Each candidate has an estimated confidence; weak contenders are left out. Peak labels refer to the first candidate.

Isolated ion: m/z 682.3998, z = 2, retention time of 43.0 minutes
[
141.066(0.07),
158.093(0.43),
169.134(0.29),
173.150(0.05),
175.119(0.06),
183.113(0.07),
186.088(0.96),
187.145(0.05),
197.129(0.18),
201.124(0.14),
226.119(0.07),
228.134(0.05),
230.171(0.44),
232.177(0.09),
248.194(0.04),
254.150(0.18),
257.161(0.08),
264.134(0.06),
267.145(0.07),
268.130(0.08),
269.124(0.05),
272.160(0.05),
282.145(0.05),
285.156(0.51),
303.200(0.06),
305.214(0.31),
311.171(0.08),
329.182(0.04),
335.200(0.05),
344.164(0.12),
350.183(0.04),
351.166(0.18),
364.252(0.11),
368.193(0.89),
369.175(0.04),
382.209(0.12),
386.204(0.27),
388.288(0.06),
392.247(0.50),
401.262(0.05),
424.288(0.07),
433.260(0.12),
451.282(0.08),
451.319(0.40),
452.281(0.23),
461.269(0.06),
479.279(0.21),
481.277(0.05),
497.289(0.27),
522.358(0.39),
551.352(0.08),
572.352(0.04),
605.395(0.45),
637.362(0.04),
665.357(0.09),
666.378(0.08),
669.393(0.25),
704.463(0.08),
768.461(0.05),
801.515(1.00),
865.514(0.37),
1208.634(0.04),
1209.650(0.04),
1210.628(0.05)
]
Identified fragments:
  801.515 y5-CH4SO
  186.088 b2
  368.193 b4-H2O
  285.156 b3
  605.395 y3-CH4SO
  158.093 a2
  451.319 y1
  522.358 y2
  865.514 y5
  305.214 intact tag
  169.134 internal PV-CO
  386.204 b4
  669.393 y3
  197.129 internal PV
  254.150 internal AVT-H2O
  201.124 internal VT
  344.164 internal PVM[+15.9949]
  433.260 y5(2+)
  704.463 y4-CH4SO
  257.161 a3
  268.130 b3-NH3
  183.113 internal VT-H2O
  267.145 b3-H2O
  768.461 y4
  481.277 b5-H2O
  401.262 y5-CH4SO(2+)
  272.160 internal AVT
  369.175 b4-NH3
Ranking:
1. NAVTIPVM[+15.9949]AK[+304.2071]: 0.99
Chemical formula: C54[13C]7H107N13[15N]2O17S
Monoisotopic mass: 1362.7866 Da
Precursor error: -1.1 ppm
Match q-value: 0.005
Precursor neutral mass: 1362.785 Da
Residues whose order the peaks leave open: N1-A2

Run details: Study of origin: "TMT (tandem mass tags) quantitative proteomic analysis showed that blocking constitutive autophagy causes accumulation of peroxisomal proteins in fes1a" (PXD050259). Source organism: Arabidopsis thaliana. Sample conditions: material: seedlings; medium: MS solid medium. Cleaved with trypsin. Tandem mass spectra were obtained on Q Exactive HF by means of HCD fragmentation.